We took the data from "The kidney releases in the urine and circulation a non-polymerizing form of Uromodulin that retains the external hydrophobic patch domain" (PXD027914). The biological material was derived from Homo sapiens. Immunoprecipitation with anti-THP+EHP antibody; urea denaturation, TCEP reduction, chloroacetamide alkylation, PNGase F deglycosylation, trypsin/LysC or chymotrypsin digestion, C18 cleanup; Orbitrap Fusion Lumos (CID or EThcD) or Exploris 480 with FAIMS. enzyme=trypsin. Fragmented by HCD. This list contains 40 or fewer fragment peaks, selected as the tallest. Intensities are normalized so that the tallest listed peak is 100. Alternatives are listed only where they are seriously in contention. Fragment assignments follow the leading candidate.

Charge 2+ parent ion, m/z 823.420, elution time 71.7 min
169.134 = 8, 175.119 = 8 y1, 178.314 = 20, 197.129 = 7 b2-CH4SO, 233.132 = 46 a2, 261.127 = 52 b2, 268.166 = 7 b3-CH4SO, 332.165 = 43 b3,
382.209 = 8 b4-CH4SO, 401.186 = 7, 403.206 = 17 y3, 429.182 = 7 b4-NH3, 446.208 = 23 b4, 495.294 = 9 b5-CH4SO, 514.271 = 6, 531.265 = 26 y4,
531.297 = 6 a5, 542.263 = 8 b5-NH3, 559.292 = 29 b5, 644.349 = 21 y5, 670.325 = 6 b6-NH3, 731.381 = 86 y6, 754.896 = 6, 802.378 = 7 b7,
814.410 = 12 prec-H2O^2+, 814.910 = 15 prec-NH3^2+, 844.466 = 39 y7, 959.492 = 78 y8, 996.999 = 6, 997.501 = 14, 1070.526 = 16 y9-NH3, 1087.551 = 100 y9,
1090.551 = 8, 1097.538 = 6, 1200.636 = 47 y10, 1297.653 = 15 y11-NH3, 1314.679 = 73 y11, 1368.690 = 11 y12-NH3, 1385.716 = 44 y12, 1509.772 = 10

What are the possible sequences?
- M[Oxidation]LANLQN[Deamidated]ISLQNNR [confident]

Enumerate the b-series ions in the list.
b2, b3, b4, b5 and b7.